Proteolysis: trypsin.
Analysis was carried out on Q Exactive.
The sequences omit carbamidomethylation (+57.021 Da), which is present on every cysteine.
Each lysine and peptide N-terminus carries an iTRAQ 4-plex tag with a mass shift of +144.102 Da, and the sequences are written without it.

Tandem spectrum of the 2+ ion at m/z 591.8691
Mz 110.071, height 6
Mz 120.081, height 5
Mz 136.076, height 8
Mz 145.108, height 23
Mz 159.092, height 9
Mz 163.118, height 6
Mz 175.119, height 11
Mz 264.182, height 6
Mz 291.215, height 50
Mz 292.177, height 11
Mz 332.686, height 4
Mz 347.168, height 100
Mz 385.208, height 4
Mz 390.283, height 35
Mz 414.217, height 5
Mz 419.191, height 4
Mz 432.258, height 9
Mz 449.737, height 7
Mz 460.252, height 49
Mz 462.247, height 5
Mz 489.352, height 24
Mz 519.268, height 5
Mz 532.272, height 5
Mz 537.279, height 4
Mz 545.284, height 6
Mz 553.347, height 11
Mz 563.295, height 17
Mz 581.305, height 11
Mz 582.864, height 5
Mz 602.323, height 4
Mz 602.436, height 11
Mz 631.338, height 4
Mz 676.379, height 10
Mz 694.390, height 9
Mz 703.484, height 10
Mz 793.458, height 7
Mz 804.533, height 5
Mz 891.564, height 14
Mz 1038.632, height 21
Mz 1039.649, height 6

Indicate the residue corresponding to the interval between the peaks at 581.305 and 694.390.
Taking the difference yields 113.085, in agreement with leucine or isoleucine (L/I), residue mass 113.084.

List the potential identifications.
FSTTIVVK
Posterior probability: 0.99

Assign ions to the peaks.
y1 (291.22); y2 (390.28); y3 (489.35); tag ion (145.11); b4-H2O (563.30); y7 (891.56); b1 (292.18); b4 (581.31); y4 (602.44); b5-H2O (676.38); y5 (703.48); b5 (694.39); b6 (793.46); a1 (264.18); y6 (804.53); b3-H2O (462.25); immonium F (120.08); precursor-H2O^2+ (582.86)

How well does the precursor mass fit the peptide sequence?
The theoretical value, m/z 591.8704, yields a relative error of -2.3 ppm.